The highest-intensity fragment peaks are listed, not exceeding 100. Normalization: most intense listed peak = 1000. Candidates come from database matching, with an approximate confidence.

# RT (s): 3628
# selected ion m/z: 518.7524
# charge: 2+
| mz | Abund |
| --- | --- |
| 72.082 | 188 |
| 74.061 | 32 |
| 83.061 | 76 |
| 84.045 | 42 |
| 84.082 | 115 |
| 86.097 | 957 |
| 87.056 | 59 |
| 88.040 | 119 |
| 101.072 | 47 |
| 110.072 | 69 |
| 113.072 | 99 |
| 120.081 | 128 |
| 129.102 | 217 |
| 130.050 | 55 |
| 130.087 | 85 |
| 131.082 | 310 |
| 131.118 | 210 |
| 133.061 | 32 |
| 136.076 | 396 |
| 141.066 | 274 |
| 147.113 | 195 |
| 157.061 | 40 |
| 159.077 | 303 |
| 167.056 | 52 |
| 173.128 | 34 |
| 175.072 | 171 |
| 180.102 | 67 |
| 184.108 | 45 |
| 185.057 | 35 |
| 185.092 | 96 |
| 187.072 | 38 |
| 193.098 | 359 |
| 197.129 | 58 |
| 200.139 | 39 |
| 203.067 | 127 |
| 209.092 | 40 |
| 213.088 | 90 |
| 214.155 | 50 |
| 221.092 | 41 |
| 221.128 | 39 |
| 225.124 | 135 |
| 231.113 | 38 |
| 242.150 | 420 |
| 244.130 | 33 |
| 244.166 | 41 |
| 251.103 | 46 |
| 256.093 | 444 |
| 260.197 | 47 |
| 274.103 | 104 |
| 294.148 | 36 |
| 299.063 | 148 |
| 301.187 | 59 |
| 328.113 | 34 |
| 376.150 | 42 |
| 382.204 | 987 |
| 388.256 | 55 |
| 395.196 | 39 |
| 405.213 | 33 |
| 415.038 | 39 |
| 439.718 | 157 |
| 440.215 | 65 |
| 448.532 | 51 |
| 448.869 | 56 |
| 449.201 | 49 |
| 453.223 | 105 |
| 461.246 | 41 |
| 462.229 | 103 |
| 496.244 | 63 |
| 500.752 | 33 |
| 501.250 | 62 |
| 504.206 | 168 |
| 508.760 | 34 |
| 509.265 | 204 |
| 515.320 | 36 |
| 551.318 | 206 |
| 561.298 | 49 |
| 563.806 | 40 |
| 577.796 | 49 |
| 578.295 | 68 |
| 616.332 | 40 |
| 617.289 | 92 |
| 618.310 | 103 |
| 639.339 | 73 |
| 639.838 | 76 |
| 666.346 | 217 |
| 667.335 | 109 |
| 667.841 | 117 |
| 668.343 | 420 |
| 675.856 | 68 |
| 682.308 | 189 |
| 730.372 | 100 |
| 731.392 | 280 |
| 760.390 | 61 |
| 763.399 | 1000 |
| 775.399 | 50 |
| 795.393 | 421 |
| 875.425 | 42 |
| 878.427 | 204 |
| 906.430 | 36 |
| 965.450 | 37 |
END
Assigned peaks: {"y(1) +K": 147.113, "y(2) +I": 260.197, "y(3) +Q": 388.256, "y(4) +Y": 551.318, "y(5) +D": 666.346, "y(6) +P": 763.399, "y(6)++": 382.204, "y(7) +D": 878.427, "y(7)++": 439.718, "b(2) +AS": 159.077, "b(3) +D": 274.103, "y(1)-H2O": 129.102, "y(1)-NH3": 130.087, "b(2)-H2O": 141.066, "b(3)-H2O": 256.093, "a(2)": 131.082, "internal SD-CO": 175.072, "internal SD-H2O": 185.057, "internal DP-CO": 185.092, "internal SD": 203.067, "internal DP": 213.088, "internal DPD": 328.113, "internal PDY": 376.150, "internal YQI": 405.213, "internal PDYQ": 504.206, "immonium Q-NH3": 84.045, "immonium K-NH3": 84.082, "immonium L/I": 86.097, "immonium D": 88.040, "immonium Q": 101.072, "immonium Y": 136.076}
Proposed peptide: ASDPDYQIK
Probability correct: 99%
Competing matches: none found
Modifications: none | Elemental formula: C45H69N11O17 | Theoretical neutral mass: 1035.4873 Da | Intensity explained: 54% | Bond coverage: 7 of 8 | Species: Saccharomyces cerevisiae | Precursor neutral mass: 1035.490 Da
Likely interfering peptide: IQLGETTM[Oxidation]K, 2+, precursor 518.77. Ions: b(2) 242.150, y(2) 294.148, y(3) 395.196, y(4) 496.244, y(6) 682.308, y(7) 795.393

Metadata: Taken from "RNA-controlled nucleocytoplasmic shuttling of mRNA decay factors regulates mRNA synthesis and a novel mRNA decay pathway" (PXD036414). The sample material stems from Saccharomyces cerevisiae. FLAG-tagged Xrn1 interactome affinity purified from yeast, separated by SDS-PAGE, in-gel trypsin digestion, LC-MS/MS on Q Exactive. Recorded for this sample: treatment: anti-FLAG pull-down (bait Xrn1-FLAG); extract: SDS-PAGE in-gel tryptic digest. The digesting enzyme was trypsin. Which instrument and fragmentation? Q Exactive and HCD.